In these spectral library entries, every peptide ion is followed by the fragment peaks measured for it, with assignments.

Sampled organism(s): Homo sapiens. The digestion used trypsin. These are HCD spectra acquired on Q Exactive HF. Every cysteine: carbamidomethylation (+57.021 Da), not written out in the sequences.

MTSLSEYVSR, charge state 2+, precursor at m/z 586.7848
102.06|0.011 = immonium E
104.05|0.063 = immonium M
110.07|0.028
112.08|0.014
120.08|0.063
128.11|0.012
129.10|0.057
130.09|0.012
136.08|0.033 = immonium Y
157.13|0.012
160.08|0.132
162.08|0.012
173.13|0.079
175.12|0.045 = y(1)
183.11|0.016
201.12|0.049
203.10|0.012
205.10|0.078 = a(2)
213.09|0.016
215.08|0.030 = b(2)-18
233.09|0.053 = b(2)
262.15|0.014 = y(2)
302.12|0.043 = b(3)-18
329.18|0.010
342.13|0.046
441.20|0.029
461.74|0.010
524.28|0.032 = y(4)
588.41|1.000
653.32|0.028 = y(5)
740.36|0.144 = y(6)
813.39|0.014
844.47|0.014
853.44|0.034 = y(7)
886.41|0.012
940.47|0.153 = y(8)
941.46|0.054
973.51|0.016
1041.52|0.045 = y(9)
Certainty: 99%

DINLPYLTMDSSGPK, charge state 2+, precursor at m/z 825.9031
120.08|0.198
133.09|0.031
136.08|0.044 = immonium Y
170.09|0.122
183.11|0.042
200.14|0.188 = int. IN-28
201.12|0.696 = a(2)
218.10|0.129
228.13|0.034 = int. IN
229.12|0.483 = b(2)
233.13|0.049 = int. PY-28
246.09|0.120
256.13|0.064
261.12|0.123 = int. PY
288.13|0.041
298.14|0.043
343.16|0.865 = b(3)
351.20|0.032
393.16|0.036
428.25|0.042
457.24|0.037 = y(5)-18
470.26|0.281
475.25|0.134 = y(5)
590.28|0.037 = y(6)
598.29|0.046 = y(11)^2
598.78|0.045
721.32|0.119 = y(7)
822.36|0.154 = y(8)
897.58|0.049
935.44|0.129 = y(9)
956.48|0.351
1016.53|0.039
1081.54|0.058
1098.50|0.102 = y(10)
1177.56|0.056 = y(11)-18
1195.57|1.000 = y(11)
1261.60|0.108
1408.68|0.045
Certainty: 99%

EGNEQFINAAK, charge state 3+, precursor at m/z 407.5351
86.10|1.000 = immonium L/I
87.06|0.090 = immonium N
101.07|0.075 = immonium Q
102.06|0.209 = a(1)
114.06|0.072
120.07|0.056
120.08|0.754 = immonium F
129.07|0.072
129.10|0.337 = y(1)-18
130.09|0.111 = y(1)-17
131.08|0.103
136.08|0.751
141.07|0.070
147.11|0.247 = y(1)
158.09|0.055 = int. NA-28
159.08|0.078 = a(2)
169.06|0.112 = b(2)-18
173.09|0.219
175.12|0.133
185.06|0.087
186.09|0.133 = int. NA
187.07|0.063 = b(2)
210.03|0.046
214.47|0.085
218.15|0.192 = y(2)
226.08|0.072
228.14|0.078 = int. IN
233.09|0.141
233.17|0.052
240.10|0.064
244.09|0.083
245.08|0.330
251.10|0.278
253.14|0.048
257.12|0.084 = int. NAA
272.17|0.064
279.10|0.349
281.14|0.054
283.10|0.185 = b(3)-18
289.19|0.123 = y(3)
299.17|0.100 = int. INA
301.11|0.066 = b(3)
304.11|0.070
313.64|0.052
336.14|0.158
348.99|0.076
385.26|0.044
386.20|0.121 = y(4)-17
395.12|0.054
403.23|0.368 = y(4)
409.18|0.317
412.15|0.171 = b(4)-18
417.24|0.064
430.15|0.052 = b(4)
447.19|0.046
500.18|0.075
513.21|0.118
516.31|0.165 = y(5)
541.20|0.114
558.21|0.062 = b(5)
559.22|0.134
657.39|0.045
663.38|0.069 = y(6)
688.26|0.049 = b(6)-17
Certainty: 99%